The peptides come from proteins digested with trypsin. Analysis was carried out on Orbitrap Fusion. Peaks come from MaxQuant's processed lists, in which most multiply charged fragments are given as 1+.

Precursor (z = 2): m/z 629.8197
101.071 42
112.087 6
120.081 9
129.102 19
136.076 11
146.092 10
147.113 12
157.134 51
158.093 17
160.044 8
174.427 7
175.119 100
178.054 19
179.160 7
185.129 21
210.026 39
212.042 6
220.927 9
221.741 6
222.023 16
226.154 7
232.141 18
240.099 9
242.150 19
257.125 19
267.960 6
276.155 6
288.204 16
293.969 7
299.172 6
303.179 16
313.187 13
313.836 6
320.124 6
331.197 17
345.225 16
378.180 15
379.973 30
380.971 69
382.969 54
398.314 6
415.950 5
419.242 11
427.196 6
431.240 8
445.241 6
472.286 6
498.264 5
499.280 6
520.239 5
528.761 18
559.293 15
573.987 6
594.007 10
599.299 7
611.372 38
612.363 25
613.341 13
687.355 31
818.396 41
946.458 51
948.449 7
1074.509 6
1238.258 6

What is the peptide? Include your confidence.
  ALQQMQQQAGR [99%]

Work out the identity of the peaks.
101.071 -> imm. Q; 112.087 -> imm. R-NH3; 157.134 -> a2; 158.093 -> y1-NH3; 175.119 -> y1; 185.129 -> b2; 232.141 -> y2; 257.125 -> QAG internal; 303.179 -> y3; 313.187 -> b3; 431.240 -> y4; 559.293 -> y5; 687.355 -> y6; 818.396 -> y7; 946.458 -> y8; 1074.509 -> y9

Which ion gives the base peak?
That peak, m/z 175.119, is y1: the last residue (R), charge 1+.